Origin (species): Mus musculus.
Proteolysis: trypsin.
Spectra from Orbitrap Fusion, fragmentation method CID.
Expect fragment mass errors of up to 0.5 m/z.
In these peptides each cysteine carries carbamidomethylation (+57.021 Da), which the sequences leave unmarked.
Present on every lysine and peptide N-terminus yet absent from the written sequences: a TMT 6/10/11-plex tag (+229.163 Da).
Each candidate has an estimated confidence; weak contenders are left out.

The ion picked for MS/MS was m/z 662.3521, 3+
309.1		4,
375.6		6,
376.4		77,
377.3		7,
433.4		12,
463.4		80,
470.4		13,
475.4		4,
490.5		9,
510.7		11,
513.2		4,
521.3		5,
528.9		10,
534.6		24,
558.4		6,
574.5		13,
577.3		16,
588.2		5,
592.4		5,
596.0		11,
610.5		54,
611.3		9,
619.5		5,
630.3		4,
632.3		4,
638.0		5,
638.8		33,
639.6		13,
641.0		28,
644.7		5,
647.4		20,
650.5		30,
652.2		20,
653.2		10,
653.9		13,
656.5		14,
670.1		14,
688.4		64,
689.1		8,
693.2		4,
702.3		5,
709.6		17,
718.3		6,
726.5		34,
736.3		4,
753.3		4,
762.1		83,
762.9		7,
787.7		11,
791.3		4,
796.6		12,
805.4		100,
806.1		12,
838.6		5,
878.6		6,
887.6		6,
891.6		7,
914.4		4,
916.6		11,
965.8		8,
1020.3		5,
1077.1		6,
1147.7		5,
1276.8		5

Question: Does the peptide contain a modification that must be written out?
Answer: Yes. The peptide carries the following: oxidation on M3.

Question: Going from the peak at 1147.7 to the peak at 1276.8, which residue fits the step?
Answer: Observed 129.1, residue mass 129.0, matched to glutamate (E).

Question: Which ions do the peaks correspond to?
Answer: 376.4 [y1], 463.4 [y2], 610.5 [y3], 709.6 [y4], 838.6 [y5], 577.3 [b3], 787.7 [b5], 916.6 [b6], 1147.7 [b8], 574.5 [b8(2+)], 1276.8 [b9], 638.8 [b9(2+)], 688.4 [b10(2+)], 762.1 [b11(2+)], 805.4 [b12(2+)], 592.4 [y3-H2O], 891.6 [y6-H2O], 647.4 [y9-H2O(2+)], 796.6 [b12-H2O(2+)], 377.3 [y1 M+1], 611.3 [y3 M+1]

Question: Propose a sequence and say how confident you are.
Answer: LSM[Oxidation]PIECAEVFSK (prob. 0.99)